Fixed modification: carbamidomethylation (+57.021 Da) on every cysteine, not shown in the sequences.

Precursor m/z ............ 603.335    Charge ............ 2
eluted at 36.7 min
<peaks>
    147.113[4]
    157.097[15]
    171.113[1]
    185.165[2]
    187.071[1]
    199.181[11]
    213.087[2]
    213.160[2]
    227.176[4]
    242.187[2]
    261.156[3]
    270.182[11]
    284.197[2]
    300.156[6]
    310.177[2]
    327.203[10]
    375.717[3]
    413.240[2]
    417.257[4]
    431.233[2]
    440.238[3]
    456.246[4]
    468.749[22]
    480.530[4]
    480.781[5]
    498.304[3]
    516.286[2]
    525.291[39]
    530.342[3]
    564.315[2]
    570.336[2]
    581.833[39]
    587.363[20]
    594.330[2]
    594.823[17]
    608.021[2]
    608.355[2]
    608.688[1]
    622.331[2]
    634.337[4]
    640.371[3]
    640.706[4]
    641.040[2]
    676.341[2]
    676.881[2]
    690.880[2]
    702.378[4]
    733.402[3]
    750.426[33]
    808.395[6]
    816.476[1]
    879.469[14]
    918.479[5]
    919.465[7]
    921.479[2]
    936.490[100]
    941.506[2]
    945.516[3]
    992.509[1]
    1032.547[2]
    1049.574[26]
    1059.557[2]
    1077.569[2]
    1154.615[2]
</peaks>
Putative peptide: [Carbamyl]-LIGEYGLRNK
Est. probability: 75%
Peaks accounted for:
- 147.113: y1
- 157.097: b1
- 171.113: internal IG
- 187.071: internal GE
- 242.187: a2
- 261.156: y2
- 270.182: b2
- 300.156: internal IGE
- 327.203: b3
- 375.717: y6++
- 417.257: y3
- 431.233: y7-H2O++
- 440.238: y7++
- 456.246: b4
- 468.749: y8++
- 516.286: y9-H2O++
- 525.291: y9++
- 530.342: y4
- 570.336: y5-NH3
- 587.363: y5
- 594.330: precursor-H2O++
- 594.823: precursor-NH3++
- 733.402: y6-NH3
- 750.426: y6
- 879.469: y7
- 918.479: y8-H2O
- 919.465: y8-NH3
- 936.490: y8
- 945.516: b8
- 1032.547: y9-NH3
- 1049.574: y9
- 1059.557: b9

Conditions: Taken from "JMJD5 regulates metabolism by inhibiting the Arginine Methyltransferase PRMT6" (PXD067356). The study's record names Homo sapiens and Mus musculus. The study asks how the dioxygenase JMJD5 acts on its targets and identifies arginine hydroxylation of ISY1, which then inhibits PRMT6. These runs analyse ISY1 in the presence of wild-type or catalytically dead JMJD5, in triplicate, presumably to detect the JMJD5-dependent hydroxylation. Experimental condition: genotype: JMJD5 catalytically dead mutant. Proteins were proteolysed with trypsin. The measurements used Orbitrap Fusion Lumos as the mass spectrometer and HCD for fragmentation.